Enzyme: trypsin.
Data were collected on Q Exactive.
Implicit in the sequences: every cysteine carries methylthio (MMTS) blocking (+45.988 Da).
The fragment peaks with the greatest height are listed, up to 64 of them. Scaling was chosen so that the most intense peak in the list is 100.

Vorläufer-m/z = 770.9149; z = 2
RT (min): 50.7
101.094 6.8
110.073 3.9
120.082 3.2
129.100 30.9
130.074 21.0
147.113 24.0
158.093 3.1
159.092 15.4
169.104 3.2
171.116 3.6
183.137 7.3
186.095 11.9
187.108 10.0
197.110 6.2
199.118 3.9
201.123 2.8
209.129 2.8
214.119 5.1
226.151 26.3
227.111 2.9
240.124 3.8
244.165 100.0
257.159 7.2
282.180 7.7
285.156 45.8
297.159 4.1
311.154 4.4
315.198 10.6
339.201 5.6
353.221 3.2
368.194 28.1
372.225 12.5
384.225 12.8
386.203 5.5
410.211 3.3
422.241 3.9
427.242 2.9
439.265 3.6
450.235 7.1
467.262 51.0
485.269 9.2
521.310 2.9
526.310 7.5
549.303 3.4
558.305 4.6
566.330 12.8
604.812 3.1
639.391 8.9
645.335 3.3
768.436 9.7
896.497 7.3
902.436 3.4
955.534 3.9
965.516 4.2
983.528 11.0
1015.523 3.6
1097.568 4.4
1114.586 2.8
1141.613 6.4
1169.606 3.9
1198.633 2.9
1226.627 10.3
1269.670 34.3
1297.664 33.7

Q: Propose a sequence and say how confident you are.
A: GRNVVIEQSWGAPK
Confidence: firm, 99%

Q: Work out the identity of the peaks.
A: 147.113 [y1], 159.092 [imm. W], 214.119 [internal NV], 244.165 [y2], 372.225 [y4], 410.211 [b4-NH3], 427.242 [b4], 526.310 [b5], 558.305 [y5], 604.812 [b11-H2O²⁺], 639.391 [b6], 645.335 [y6], 768.436 [b7], 896.497 [b8], 902.436 [y8], 955.534 [a9], 965.516 [b9-H2O], 983.528 [b9], 1015.523 [y9], 1097.568 [y10-NH3], 1114.586 [y10], 1141.613 [a10], 1169.606 [b10], 1198.633 [a11], 1226.627 [b11], 1269.670 [a12], 1297.664 [b12]

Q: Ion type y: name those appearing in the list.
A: y1, y2, y4, y5, y6, y8, y9 and y10.

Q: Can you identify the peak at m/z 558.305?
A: m/z 558.305 corresponds to y5, i.e. the last 5 residues (WGAPK), charge 1+.

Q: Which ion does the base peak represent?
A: m/z: 244.165 | Ion: y2 | Description: the last 2 residues (PK), charge 1+

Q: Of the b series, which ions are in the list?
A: b4, b5, b6, b7, b8, b9, b10, b11 and b12.